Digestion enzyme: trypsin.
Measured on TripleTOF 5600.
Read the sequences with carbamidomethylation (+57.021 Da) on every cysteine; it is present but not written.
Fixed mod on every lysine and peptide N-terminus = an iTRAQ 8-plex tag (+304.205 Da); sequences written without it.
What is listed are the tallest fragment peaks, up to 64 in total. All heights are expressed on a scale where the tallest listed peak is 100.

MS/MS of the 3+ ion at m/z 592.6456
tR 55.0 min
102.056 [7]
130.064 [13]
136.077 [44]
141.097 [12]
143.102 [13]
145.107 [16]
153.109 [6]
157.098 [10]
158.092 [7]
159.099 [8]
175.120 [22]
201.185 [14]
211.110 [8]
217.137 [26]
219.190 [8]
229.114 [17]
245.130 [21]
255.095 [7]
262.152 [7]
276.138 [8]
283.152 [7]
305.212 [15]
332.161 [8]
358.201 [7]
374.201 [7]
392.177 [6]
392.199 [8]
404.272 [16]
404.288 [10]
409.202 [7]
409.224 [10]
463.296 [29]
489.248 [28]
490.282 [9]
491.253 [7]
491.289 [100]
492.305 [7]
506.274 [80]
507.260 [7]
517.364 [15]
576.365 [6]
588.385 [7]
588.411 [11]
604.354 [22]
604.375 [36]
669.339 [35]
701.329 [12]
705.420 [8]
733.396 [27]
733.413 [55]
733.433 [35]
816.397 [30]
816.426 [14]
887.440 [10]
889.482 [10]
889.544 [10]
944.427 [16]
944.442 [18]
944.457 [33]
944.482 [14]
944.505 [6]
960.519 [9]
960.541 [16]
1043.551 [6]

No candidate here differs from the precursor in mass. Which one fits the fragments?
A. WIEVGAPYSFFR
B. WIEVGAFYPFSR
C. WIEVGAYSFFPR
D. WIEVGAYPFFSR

Candidate B.

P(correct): 0.99
Peak labels:
102.056  imm E
136.077  imm Y
157.098  int(VG)
158.092  y1-NH3
175.120  y1
245.130  y4-NH3^2+
262.152  y2
305.212  cleaved tag
332.161  int(PFS)
392.199  y3-NH3
409.224  y3
463.296  a1
489.248  y4-NH3
491.289  b1
506.274  y4
604.375  b2
669.339  y5
705.420  a3
733.413  b3
816.397  y6
887.440  y7
944.457  y8
960.541  b6
1043.551  y9